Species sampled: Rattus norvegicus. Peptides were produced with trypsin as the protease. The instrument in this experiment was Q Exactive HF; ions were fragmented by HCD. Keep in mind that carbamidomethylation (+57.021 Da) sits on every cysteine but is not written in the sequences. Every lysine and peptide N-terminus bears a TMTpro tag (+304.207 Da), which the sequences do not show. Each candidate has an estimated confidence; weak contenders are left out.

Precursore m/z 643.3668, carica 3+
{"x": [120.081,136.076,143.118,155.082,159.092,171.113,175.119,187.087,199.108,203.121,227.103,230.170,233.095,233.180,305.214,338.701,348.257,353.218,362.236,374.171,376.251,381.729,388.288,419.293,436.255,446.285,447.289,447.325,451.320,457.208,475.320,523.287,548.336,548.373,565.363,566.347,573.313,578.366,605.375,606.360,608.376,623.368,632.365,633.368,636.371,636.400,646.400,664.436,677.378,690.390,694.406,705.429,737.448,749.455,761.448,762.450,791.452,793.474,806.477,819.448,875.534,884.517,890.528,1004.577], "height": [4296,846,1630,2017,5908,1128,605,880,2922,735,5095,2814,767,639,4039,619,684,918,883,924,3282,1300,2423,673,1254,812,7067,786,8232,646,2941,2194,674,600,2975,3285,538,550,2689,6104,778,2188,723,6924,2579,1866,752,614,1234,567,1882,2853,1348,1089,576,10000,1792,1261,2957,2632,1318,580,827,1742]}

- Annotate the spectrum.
  451.320: y1 +K; 566.347: y2 +D; 694.406: y3 +Q; 793.474: y4 +V; 362.236: b1 +G; 475.320: b2 +L; 606.360: b3 +M; 705.429: b4 +V; 762.450: b5 +G; 875.534: b6 +I; 1004.577: b7 +E; 548.336: y2-H2O; 677.378: y3-NH3; 338.701: y3-H2O 2+; 447.325: a2; 578.366: a3; 305.214: cleaved tag

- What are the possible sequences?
  GLMVGIEMVQDK - very high, 99%

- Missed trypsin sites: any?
  There are none.

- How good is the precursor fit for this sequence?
  The expected m/z is 643.3662, making the error +0.9 ppm.

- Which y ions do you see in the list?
  y1, y2, y3 and y4.

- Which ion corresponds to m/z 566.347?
  The ion y2 accounts for m/z 566.347: the last 2 residues (DK), charge 1+.